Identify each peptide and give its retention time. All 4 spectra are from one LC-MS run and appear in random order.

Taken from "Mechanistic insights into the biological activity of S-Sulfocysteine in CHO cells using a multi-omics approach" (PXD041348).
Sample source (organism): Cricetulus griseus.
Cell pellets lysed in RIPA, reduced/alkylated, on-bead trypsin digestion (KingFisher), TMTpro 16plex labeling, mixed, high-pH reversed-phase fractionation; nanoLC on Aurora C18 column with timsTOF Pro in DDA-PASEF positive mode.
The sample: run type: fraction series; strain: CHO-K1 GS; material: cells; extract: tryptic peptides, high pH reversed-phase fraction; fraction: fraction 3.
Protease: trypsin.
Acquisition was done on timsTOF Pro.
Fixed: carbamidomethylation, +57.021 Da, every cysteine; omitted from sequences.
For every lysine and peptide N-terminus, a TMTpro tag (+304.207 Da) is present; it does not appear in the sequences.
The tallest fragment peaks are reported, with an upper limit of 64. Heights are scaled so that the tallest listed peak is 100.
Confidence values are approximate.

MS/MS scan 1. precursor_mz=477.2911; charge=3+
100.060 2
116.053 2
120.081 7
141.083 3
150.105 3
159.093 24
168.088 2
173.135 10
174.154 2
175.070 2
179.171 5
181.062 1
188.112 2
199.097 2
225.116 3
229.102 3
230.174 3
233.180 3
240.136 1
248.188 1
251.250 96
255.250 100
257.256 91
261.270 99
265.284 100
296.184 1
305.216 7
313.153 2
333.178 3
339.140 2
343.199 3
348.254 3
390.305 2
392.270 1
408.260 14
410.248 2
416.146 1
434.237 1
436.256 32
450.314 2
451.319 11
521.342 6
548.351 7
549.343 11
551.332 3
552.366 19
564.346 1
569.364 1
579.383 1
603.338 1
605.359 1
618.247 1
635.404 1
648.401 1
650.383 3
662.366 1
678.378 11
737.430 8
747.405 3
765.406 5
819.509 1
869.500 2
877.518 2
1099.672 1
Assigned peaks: 451.319 (y1); 552.366 (y2); 436.256 (b1); 549.343 (b2); 678.378 (b3); 765.406 (b4); 747.405 (b4-H2O); 408.260 (a1); 521.342 (a2); 650.383 (a3); 305.216 (cleaved tag)
Hits: {"MIESLTK": "99%"}
Retention time: 103.4 min

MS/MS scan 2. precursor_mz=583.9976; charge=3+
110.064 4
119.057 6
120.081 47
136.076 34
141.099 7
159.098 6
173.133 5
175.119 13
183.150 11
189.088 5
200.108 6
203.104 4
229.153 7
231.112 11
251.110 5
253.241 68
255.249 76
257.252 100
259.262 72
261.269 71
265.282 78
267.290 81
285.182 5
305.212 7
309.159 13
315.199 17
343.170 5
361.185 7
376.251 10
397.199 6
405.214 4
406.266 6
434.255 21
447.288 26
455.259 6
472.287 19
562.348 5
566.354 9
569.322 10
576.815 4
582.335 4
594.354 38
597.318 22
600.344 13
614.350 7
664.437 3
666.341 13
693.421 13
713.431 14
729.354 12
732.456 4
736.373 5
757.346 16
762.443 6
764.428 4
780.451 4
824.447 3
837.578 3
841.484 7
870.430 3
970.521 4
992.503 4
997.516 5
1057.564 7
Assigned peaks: 175.119 (y1); 472.287 (y4); 600.344 (y5); 713.431 (y6); 841.484 (y7); 970.521 (y8); 1057.564 (y9); 376.251 (b1); 447.288 (b2); 594.354 (b3); 693.421 (b4); 780.451 (b5); 455.259 (y4-NH3); 582.335 (y5-H2O); 824.447 (y7-NH3); 762.443 (b5-H2O); 566.354 (a3); 405.214 (internal AFVS); 120.081 (F immonium); 305.212 (cleaved tag)
Hits: {"AAFVSEQLQPLSR": "99%"}
Retention time: 112.2 min

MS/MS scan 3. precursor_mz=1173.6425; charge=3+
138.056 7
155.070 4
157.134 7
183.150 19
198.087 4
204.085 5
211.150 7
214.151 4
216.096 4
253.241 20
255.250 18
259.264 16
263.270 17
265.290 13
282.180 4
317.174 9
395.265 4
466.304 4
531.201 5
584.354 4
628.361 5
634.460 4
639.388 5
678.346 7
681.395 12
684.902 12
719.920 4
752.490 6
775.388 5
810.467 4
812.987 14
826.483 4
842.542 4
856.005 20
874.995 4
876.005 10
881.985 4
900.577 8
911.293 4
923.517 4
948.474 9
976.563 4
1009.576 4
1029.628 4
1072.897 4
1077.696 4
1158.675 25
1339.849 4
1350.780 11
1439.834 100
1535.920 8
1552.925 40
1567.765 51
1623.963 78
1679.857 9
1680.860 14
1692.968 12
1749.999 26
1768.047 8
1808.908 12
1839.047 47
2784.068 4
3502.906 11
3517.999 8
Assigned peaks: 639.388 (y3); 752.490 (y4); 1009.576 (y6); 678.346 (y8++); 1567.765 (y10); 1680.860 (y11); 1808.908 (y13); 948.474 (y14++); 900.577 (b5); 1029.628 (b6); 1158.675 (b7); 1439.834 (b10); 1552.925 (b11); 1623.963 (b12); 1768.047 (b14); 1839.047 (b15); 775.388 (y10-H2O++); 1350.780 (b9-H2O); 1535.920 (b11-NH3); 1692.968 (b13-H2O); 1749.999 (b14-H2O); 198.087 (internal ASG-H2O); 216.096 (internal ASG); 282.180 (internal PLA); 395.265 (internal PLAL); 466.304 (internal PLALA)
Hits: {"ILQQIEEPLALASGALPDWCEQLTSK": "99%"}
Retention time: 173.7 min

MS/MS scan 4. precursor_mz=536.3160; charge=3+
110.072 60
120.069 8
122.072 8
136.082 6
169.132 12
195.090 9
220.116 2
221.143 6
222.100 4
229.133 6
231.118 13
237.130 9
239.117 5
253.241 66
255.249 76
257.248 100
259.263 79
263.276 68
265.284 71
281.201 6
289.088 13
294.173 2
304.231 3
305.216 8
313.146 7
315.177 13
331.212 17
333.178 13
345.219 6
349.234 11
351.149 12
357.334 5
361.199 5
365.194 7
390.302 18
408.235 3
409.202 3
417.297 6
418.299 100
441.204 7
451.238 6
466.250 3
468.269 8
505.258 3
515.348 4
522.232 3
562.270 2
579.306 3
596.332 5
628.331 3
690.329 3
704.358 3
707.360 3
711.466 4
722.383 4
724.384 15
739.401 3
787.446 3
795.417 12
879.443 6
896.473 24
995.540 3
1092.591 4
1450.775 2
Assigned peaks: 331.212 (y3); 468.269 (y4); 596.332 (y5); 724.384 (y6); 795.417 (y7); 896.473 (y8); 995.540 (y9); 1092.591 (y10); 418.299 (b1); 515.348 (b2); 711.466 (b4); 451.238 (y4-NH3); 579.306 (y5-NH3); 707.360 (y6-NH3); 879.443 (y8-NH3); 390.302 (a1); 110.072 (H immonium); 305.216 (cleaved tag)
Hits: {"LPPVTAQQHGVR": "99%"}
Retention time: 64.3 min